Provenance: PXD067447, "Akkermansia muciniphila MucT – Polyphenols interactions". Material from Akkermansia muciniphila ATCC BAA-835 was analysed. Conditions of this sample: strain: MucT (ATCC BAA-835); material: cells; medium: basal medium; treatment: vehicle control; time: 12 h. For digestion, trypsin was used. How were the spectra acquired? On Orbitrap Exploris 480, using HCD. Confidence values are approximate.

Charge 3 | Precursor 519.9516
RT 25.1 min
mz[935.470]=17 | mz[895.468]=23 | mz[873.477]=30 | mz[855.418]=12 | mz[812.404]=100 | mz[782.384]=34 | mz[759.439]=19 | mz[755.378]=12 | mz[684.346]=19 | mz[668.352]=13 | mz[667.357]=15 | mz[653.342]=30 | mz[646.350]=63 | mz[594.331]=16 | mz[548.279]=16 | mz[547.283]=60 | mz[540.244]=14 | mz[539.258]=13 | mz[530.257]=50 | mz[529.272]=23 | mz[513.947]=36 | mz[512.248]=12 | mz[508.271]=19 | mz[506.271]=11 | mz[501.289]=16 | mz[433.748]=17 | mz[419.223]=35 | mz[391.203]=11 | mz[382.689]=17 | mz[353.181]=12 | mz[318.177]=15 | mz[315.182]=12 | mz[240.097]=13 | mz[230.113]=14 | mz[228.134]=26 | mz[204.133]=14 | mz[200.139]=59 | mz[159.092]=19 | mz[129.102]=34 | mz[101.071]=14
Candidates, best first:
1. QEIWKNIVQTNGK, probability 99%
Modifications: none; Calculated mass: 1556.8311 Da; Precursor error: +1.2 ppm; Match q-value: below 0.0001; Protein's organism: Akkermansia muciniphila; Stretches of unproven order: Q1-I3, G12-K13
Peak identities:
* 101.071 = a1
* 129.102 = y1-H2O
* 159.092 = imm W
* 200.139 = internal NI-CO
* 204.133 = y2
* 228.134 = internal NI
* 230.113 = a2
* 240.097 = b2-H2O
* 315.182 = internal WK
* 318.177 = y3
* 353.181 = b3-H2O
* 391.203 = b6-H2O++
* 419.223 = y4
* 501.289 = y9++
* 513.947 = precursor-H2O+++
* 529.272 = y5-H2O
* 530.257 = y5-NH3
* 539.258 = b4-H2O
* 540.244 = b4-NH3
* 547.283 = y5
* 594.331 = y10++
* 646.350 = y6
* 667.357 = b5-H2O
* 759.439 = y7
* 782.384 = b6-NH3
* 873.477 = y8
* 895.468 = b7-NH3